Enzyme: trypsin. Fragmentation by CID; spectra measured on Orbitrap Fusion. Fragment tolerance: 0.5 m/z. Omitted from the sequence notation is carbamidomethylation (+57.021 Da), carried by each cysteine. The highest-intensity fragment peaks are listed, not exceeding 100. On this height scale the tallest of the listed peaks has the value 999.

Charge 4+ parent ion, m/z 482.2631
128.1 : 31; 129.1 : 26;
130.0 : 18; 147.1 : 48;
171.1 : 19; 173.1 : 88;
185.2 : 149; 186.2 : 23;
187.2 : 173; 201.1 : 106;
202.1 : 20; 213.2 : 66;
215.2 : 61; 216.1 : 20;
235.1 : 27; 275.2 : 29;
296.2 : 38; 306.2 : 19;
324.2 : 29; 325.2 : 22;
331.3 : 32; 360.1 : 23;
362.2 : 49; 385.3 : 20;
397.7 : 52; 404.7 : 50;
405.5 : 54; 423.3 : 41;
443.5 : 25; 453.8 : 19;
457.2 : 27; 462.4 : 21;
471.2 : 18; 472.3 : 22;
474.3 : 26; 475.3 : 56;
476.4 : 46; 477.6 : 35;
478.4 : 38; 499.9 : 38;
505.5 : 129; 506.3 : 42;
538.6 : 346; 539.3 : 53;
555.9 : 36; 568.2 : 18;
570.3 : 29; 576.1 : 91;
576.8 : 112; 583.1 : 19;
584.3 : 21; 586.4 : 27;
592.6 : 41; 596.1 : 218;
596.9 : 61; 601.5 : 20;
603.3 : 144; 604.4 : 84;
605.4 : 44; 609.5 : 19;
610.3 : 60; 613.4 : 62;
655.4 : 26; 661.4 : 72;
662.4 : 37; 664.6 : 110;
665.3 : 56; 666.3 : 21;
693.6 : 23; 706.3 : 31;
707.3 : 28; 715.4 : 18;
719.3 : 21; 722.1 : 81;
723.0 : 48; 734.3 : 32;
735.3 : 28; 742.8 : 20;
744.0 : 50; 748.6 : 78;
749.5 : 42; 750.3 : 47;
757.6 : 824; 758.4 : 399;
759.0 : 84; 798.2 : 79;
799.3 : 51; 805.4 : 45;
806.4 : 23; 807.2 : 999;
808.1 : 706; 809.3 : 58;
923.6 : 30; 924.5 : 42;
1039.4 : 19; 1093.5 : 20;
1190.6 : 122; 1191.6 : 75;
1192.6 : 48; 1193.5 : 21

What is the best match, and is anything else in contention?
VTIVADHPGIDFGELSKK (secure, 99%)

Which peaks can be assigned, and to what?
y1 = 147.1, a2 = 173.1, b2 = 201.1, y2 = 275.2, b3-H2O = 296.2, y3 = 362.2, y4 = 475.3, y14+++ = 505.5, y15+++ = 538.6, y16+++ = 576.1, y11++ = 596.1, y5 = 604.4, y5 13C = 605.4, y6 = 661.4, y6 13C = 662.4, y12++ = 664.6, y13++ = 722.1, y14++ = 757.6, y15++ = 807.2, y8 = 923.6, y10 = 1093.5, y11 = 1190.6, y11 13C = 1191.6